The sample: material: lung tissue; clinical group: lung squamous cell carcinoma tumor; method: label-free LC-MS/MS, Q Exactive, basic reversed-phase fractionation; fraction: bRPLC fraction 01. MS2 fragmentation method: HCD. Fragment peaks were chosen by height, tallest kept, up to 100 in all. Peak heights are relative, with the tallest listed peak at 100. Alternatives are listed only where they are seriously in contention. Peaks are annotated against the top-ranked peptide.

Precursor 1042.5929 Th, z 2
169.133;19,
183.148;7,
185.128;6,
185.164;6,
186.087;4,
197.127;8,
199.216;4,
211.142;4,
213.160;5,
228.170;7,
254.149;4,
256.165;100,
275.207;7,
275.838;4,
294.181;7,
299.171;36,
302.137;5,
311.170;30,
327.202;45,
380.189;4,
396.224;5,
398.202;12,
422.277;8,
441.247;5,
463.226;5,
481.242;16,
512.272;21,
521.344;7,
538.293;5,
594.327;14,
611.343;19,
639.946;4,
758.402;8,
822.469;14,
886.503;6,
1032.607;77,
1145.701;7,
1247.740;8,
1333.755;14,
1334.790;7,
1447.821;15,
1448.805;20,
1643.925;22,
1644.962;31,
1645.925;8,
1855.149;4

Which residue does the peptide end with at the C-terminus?
Lysine, K.

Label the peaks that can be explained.
ion	m/z
y(2) +KK	275.207
y(3) +F	422.277
y(4) +V	521.344
y(7) +TAE	822.469
y(9) +PI	1032.607
y(10) +I	1145.701
y(12) +ST	1333.755
y(13) +N	1447.821
y(15) +PV	1643.925
b(2) +[+43.0058]-VI	256.165
b(3) +A	327.202
b(4) +N	441.247
b(5) +P	538.293
a(2)	228.170
int(PV-CO)	169.133
int(IP-CO)	183.148
int(IA)	185.128
int(AN)	186.087
int(PV)	197.127
int(IP)	211.142
int(IAN)	299.171
int(NPV)	311.170
int(IANP)	396.224
int(PVNS)	398.202
int(PITAE)	512.272
int(PITAEV)	611.343

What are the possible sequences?
[+43.0058]-VIANPVNSTIPITAEVFKK (99%)

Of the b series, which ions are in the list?
b2, b3, b4 and b5.

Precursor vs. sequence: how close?
Expected m/z 1042.5911; deviation +1.7 ppm.

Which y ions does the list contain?
y2, y3, y4, y7, y9, y10, y12, y13 and y15.